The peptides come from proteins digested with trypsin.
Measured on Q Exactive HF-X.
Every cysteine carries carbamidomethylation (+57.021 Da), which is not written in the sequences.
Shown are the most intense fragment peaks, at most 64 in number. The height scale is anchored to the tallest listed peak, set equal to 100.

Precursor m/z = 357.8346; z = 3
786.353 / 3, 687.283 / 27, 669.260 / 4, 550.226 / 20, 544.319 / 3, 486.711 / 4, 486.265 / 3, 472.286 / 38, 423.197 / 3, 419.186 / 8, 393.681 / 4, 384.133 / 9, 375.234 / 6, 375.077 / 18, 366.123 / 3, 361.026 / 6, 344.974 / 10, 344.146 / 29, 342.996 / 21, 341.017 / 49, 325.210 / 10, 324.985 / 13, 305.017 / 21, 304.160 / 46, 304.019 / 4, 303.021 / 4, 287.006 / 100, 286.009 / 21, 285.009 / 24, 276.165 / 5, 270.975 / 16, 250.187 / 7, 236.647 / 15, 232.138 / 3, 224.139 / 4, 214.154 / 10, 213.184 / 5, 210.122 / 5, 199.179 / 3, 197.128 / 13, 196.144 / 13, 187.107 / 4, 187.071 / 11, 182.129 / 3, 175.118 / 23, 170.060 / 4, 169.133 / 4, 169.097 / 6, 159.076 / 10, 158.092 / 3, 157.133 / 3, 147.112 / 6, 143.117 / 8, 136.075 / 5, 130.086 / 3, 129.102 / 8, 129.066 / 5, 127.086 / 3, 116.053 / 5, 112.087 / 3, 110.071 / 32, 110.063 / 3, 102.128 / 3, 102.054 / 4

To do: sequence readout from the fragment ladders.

The precursor, m/z 357.8346 with charge state 3+, has neutral mass 1070.482 Da.

From a start of water plus a proton (19.018), the y ions read from the C-terminal end:
y1 175.118: +156.100 = R
y2 304.160: +129.042 = E
y3 419.186: +115.026 = D
y4 550.226: +131.040 = M
y5 687.283: +137.057 = H
y6 786.353: +99.070 = V
Step from the last y ion to MH+: 285.14 = a gap that may be E + R, or V + W (this step gives no order)

So far the sequence reads <285.14>VHMDER, with masses in place of the unread parts.

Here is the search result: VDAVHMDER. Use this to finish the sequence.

285.14 Da is VDA, whose residues add up to 285.132.
Its calculated mass is 1070.481 Da, and the precursor gives 1070.482.

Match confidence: very high, 99%
Fragment ions: 175.118 y1, 304.160 y2, 419.186 y3, 550.226 y4, 687.283 y5, 344.146 y5²⁺, 786.353 y6, 393.681 y6²⁺, 486.711 y8²⁺, 158.092 y1-NH3, 187.107 a2, 384.133 HMD internal, 423.197 DAVH internal, 102.054 immonium E, 110.071 immonium H, 112.087 immonium R-NH3